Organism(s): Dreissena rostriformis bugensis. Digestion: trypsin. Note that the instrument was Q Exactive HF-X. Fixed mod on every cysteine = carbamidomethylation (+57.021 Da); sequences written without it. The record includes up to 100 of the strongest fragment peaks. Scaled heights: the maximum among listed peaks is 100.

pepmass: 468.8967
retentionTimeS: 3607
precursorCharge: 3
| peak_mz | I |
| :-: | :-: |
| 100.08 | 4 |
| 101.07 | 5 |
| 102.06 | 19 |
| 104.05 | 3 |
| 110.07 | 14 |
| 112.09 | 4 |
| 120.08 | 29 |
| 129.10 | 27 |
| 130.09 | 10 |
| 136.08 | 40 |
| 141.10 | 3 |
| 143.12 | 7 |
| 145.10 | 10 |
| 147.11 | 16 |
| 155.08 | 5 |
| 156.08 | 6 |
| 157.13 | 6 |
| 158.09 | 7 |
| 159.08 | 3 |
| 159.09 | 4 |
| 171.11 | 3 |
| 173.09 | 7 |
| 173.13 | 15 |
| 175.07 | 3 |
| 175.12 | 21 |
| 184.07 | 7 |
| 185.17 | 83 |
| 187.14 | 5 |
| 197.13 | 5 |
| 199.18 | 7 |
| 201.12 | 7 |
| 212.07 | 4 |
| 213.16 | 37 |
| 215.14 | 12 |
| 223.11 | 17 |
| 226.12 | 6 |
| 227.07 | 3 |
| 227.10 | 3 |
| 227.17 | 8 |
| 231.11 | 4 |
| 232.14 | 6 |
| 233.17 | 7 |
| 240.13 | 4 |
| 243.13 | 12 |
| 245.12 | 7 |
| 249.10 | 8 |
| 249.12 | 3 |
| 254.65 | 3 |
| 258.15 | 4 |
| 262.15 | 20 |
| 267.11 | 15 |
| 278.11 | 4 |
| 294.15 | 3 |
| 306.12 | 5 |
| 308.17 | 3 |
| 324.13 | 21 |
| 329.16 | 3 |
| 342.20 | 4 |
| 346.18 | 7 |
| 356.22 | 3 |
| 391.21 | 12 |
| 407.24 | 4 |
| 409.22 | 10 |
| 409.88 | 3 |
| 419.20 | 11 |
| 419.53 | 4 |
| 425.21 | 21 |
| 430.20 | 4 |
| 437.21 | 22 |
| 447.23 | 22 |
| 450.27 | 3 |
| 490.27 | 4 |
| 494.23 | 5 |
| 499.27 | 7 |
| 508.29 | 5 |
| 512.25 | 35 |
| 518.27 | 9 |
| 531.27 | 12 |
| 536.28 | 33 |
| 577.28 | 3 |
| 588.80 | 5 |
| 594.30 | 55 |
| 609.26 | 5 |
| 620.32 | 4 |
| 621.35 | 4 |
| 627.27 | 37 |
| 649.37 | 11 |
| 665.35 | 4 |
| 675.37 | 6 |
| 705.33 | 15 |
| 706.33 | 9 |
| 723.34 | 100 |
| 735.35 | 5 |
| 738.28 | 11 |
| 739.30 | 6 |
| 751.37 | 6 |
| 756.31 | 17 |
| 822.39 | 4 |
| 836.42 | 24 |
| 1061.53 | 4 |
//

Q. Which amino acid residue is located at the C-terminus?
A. The residue is arginine (R).

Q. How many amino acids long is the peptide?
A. 12 amino acid residues.

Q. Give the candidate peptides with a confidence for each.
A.
- EHGIVLEDSYSR [0.99]

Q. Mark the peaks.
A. 175.12 = y1, 262.15 = y2, 425.21 = y3, 512.25 = y4, 627.27 = y5, 756.31 = y6, 267.11 = b2, 324.13 = b3, 437.21 = b4, 536.28 = b5, 649.37 = b6, 158.09 = y1-NH3, 494.23 = y4-H2O, 609.26 = y5-H2O, 249.10 = b2-H2O, 306.12 = b3-H2O, 419.20 = b4-H2O, 518.27 = b5-H2O, 102.06 = a1, 409.22 = a4, 508.29 = a5, 308.17 = int(HGI), 342.20 = int(VLE), 407.24 = int(HGIV), 110.07 = imm. H, 112.09 = imm. R-NH3, 136.08 = imm. Y

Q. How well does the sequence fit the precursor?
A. Using the theoretical m/z of 468.8966, one obtains an error of +0.1 ppm.